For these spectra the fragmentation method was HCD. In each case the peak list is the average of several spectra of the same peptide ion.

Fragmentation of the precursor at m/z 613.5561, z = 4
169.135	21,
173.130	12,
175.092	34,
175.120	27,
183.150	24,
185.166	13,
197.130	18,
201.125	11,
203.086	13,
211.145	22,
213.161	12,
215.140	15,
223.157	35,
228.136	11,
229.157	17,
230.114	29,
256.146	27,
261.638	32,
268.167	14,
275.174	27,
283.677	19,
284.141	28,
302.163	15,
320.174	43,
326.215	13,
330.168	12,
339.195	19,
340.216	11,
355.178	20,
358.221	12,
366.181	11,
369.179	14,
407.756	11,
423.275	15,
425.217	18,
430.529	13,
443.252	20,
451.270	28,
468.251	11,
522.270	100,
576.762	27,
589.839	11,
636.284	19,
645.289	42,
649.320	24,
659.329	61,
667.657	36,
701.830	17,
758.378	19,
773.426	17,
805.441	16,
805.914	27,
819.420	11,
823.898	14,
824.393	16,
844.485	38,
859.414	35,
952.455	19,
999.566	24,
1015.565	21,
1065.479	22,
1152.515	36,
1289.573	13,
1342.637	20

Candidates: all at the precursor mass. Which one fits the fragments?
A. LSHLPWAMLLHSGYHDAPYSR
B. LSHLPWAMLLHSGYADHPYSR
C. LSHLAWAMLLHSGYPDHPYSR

Answer: B

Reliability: 0.99
Ion assignments:
522.270,y4+
659.329,y5+
320.174,b3-H2O+
645.289,y11++
667.657,y17+++
1152.515,y10+
859.414,y15++
175.092,int(AM-CO)
261.638,y4++
451.270,b4+
284.141,int(PW)
256.146,int(PW-CO)
576.762,y10++
175.120,y1+
183.150,int(LP-CO)
1065.479,y9+
211.145,int(LP)
355.178,int(PWA)
758.378,y13++
636.284,y11-H2O++
952.455,y16++
425.217,y3+
701.830,y12++
824.393,y14++ isotope
805.441,b7+
423.275,a4+
823.898,y14++
1289.573,y11+
203.086,int(AM)
430.529,y11+++
330.168,y5++
173.130,a2+
358.221,int(MLL)
201.125,b2+